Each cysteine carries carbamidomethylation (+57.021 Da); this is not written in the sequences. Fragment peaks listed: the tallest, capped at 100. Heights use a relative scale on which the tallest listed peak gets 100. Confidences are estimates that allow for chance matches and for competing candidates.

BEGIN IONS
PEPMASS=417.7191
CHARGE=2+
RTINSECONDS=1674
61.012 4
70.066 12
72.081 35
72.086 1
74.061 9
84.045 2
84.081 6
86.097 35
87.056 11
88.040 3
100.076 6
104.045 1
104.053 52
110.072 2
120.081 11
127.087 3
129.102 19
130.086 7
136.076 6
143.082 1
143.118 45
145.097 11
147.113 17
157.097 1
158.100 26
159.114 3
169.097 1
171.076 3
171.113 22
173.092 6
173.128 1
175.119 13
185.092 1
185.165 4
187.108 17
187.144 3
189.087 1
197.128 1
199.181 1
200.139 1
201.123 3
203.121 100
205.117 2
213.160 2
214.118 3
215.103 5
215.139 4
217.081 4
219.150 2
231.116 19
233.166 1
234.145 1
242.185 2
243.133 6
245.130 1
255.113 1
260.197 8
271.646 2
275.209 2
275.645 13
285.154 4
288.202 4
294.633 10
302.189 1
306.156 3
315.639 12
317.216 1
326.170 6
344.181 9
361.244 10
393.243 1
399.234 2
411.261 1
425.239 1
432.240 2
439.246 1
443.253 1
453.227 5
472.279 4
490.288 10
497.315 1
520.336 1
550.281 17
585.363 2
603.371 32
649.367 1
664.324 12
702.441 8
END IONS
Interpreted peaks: 175.12 y(1) +R; 306.16 y(2) +M; 453.23 y(3) +F; 550.28 y(4) +P; 275.65 y(4)^2; 664.32 y(5) +N; 171.11 b(2) +AV; 285.15 b(3) +N; 143.12 a(2); 70.07 imm P; 72.08 imm V; 87.06 imm N; 104.05 imm M; 120.08 imm F
Peptide: AVNPFMR
Assignment confidence: very likely, 95%
Monoisotopic mass: 833.4218 Da | Explained intensity: 34% | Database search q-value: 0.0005 | From protein: hydroxyacylglutathione hydrolase (PSYICH_LOCUS1822, A0A9P0CLF1) | Residues: 265-271 | Protein's organism: Psylliodes chrysocephalus | Observed mass: 833.424 Da | Order taken from the database: A1-V2

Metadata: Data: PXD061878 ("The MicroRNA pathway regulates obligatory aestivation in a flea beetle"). The sample is from Psylliodes chrysocephalus. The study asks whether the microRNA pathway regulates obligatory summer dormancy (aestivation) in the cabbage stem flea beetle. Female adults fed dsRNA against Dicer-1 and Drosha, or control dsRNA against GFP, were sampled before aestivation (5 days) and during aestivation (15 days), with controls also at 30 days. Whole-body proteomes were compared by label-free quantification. Sample details: material: whole body, adult females (pool of 4). Digestion of the proteins employed trypsin. Instrument: Q Exactive (fragmentation by HCD).